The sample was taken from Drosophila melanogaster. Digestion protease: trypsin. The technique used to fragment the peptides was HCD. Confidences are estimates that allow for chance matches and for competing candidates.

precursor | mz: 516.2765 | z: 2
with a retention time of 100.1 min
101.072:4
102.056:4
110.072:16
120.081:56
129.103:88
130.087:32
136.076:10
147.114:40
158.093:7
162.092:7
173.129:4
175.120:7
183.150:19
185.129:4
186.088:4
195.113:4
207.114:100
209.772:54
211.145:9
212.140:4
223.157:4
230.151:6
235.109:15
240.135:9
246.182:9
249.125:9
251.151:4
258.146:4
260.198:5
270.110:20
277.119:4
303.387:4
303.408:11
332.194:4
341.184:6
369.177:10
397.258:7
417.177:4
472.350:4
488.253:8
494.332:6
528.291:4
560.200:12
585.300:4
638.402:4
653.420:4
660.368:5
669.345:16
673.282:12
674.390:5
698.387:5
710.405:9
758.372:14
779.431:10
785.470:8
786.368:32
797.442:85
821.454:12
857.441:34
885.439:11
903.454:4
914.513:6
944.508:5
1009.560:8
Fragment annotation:
120.081,immonium F
129.103,y1-H2O
130.087,y1-NH3
147.114,y1
207.114,a2
235.109,b2
246.182,y2
472.350,y4
560.200,b5
673.282,b6
710.405,y6
758.372,a7
779.431,y7-H2O
786.368,b7
797.442,y7
857.441,a8
885.439,b8
944.508,y8
Interpretation: SFSTDLLVK with a sodium ion in place of a proton (+21.982 Da) (unlocalised) [strong, 90%]